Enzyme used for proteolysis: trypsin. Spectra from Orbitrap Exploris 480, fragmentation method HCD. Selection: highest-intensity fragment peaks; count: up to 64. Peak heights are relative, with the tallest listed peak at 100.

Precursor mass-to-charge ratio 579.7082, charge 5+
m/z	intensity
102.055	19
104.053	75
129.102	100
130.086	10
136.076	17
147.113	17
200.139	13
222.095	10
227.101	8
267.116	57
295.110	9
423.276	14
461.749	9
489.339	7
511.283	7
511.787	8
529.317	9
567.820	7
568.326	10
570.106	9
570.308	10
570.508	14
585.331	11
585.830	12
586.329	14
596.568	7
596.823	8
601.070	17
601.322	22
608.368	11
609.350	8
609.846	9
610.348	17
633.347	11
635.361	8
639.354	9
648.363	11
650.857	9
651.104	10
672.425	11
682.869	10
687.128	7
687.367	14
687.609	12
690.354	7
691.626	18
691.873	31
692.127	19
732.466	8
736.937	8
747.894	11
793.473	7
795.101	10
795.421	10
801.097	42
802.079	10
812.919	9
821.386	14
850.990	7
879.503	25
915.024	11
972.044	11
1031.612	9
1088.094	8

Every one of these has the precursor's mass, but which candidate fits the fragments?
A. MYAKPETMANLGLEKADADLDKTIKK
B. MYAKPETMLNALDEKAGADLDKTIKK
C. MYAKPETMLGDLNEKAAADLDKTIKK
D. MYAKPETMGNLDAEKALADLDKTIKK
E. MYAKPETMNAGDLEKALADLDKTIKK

E
b and y ions with a match: 13 for A, 12 for B, 11 for C, 14 for D and 20 for E.

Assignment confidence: near certain
Labelled peaks:
  102.055 Imm-E
  104.053 Imm-M
  129.102 y1-H2O
  130.086 y1-NH3
  136.076 Imm-Y
  147.113 y1
  200.139 internal AK
  227.101 internal PE
  267.116 a2
  295.110 b2
  423.276 y7++
  489.339 y4
  529.317 y14+++
  608.368 y11++
  610.348 y17+++
  648.363 y18+++
  672.425 y12++
  732.466 y6
  736.937 y13++
  793.473 y14++
  801.097 y22+++
  821.386 b7
  850.990 y15++
  879.503 y16++
  915.024 y17++
  972.044 y18++
  1031.612 y9
  1088.094 y20++